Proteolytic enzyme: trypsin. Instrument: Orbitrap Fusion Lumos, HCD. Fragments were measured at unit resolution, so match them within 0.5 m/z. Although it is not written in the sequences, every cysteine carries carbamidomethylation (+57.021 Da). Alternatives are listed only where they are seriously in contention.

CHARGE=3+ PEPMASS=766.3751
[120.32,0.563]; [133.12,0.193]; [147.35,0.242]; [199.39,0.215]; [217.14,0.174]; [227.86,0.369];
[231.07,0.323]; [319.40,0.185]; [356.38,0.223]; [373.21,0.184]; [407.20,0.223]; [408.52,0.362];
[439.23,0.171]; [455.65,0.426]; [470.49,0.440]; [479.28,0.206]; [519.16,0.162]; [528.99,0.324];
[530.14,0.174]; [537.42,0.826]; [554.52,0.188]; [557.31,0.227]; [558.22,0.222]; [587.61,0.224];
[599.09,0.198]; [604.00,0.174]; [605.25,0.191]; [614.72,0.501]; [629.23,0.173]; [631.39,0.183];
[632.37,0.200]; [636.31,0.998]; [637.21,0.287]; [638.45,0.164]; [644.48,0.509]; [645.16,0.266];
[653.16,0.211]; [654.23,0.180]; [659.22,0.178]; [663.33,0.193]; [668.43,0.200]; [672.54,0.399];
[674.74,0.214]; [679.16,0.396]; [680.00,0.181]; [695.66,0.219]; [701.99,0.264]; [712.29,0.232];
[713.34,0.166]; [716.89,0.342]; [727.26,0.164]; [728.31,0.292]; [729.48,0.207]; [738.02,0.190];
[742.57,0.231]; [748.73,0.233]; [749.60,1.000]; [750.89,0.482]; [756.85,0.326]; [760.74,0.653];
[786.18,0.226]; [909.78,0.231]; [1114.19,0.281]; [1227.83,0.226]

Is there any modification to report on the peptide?
No, none to report.

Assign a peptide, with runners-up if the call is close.
#1 LLENEETQINGFCIVENFK (99%)

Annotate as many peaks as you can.
147.35 (y1), 408.52 (y3), 537.42 (y4), 636.31 (y5), 749.60 (y6), 909.78 (y7), 455.65 (y7(2+)), 528.99 (y8(2+)), 557.31 (y9(2+)), 1227.83 (y10), 614.72 (y10(2+)), 356.38 (b3), 470.49 (b4), 728.31 (b6), 199.39 (a2), 760.74 (precursor-H2O(3+)), 120.32 (immonium F), 637.21 (y5 iso1)